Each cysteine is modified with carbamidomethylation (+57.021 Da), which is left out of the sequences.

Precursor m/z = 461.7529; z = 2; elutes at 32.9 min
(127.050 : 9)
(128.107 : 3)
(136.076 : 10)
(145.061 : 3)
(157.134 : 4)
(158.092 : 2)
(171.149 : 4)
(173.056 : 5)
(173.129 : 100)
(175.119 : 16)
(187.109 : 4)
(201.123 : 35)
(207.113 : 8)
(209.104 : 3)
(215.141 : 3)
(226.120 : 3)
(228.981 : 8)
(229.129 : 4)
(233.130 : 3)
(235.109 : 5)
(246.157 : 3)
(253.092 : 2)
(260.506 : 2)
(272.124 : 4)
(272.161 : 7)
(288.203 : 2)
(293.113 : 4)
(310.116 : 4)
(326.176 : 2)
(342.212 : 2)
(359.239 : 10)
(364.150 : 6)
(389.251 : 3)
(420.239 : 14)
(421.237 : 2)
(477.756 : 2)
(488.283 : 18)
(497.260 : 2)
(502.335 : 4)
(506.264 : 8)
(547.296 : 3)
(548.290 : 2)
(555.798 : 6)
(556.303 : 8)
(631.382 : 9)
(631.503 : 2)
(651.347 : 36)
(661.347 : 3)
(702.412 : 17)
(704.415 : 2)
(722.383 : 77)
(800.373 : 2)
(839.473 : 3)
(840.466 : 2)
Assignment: SLAYEIAR
Certainty: very strong, 99%
Modified residues: none | Intensity explained: 68% | Cleavages seen: 6 of 7 | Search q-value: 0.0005
Identified fragments:
mz,ion
136.076,imm(Y)
158.092,y(1)-NH3
173.129,a(2)
175.119,y(1)
201.123,b(2)
207.113,int AY-CO
229.129,y(2)-NH3
235.109,int AY
246.157,y(2)
272.161,b(3)
293.113,int YE
326.176,y(5)++
342.212,y(3)-NH3
359.239,y(3)
364.150,int AYE
488.283,y(4)
651.347,y(5)
722.383,y(6)
Apparently also in the isolation window: GDVVGDHAEITIR, 3+, precursor 461.24. Ions: b(2) 173.056, b(3) 272.124, y(2) 288.203, y(3) 389.251, y(4) 502.335, y(6) 702.412, y(7) 839.473

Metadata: Conditions of this sample: organism: Metallosphaera javensis; material: whole cells; treatment: none (host monoculture). Proteins were subjected to digestion with trypsin. The measurements used Orbitrap Exploris 480 as the mass spectrometer and HCD for fragmentation.